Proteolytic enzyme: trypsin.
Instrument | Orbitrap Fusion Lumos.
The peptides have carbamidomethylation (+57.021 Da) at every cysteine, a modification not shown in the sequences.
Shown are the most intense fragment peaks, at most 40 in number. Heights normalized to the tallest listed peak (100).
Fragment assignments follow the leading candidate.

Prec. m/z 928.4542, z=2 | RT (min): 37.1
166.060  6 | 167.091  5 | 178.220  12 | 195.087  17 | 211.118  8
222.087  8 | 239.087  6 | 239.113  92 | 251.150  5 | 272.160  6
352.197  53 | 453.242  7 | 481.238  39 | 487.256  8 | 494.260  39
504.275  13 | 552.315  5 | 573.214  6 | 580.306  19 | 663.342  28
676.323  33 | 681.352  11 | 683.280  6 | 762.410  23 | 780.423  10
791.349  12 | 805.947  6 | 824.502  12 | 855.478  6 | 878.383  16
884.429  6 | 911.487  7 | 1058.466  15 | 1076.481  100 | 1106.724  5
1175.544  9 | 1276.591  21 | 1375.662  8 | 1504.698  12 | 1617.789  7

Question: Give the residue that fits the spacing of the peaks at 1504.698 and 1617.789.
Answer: Measured gap 113.091 versus residue mass 113.084: a match to leucine or isoleucine (L/I).

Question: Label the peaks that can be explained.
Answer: 211.118 = a2, 239.113 = b2, 251.150 = int(HI), 352.197 = b3, 453.242 = a4, 481.238 = b4, 504.275 = y4, 552.315 = a5, 573.214 = int(PTSN[Deamidated]GD), 580.306 = b5, 663.342 = b6-H2O, 676.323 = y6, 681.352 = b6, 762.410 = b7-H2O, 780.423 = b7, 791.349 = y7, 878.383 = y8, 1058.466 = y10-H2O, 1076.481 = y10, 1175.544 = y11, 1276.591 = y12, 1375.662 = y13, 1504.698 = y14, 1617.789 = y15

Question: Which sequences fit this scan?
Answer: THIEVTVPTSN[Deamidated]GDQTQK
Match confidence: secure

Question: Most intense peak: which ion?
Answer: m/z 1076.481 is y10: the last 10 residues (PTSNGDQTQK), charge 1+.

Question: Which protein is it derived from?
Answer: Protein 4.1 (EPB41, P11171), residues 619 to 635.

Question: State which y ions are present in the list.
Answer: y4, y6, y7, y8, y10, y11, y12, y13, y14 and y15.

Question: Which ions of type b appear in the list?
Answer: b2, b3, b4, b5, b6 and b7.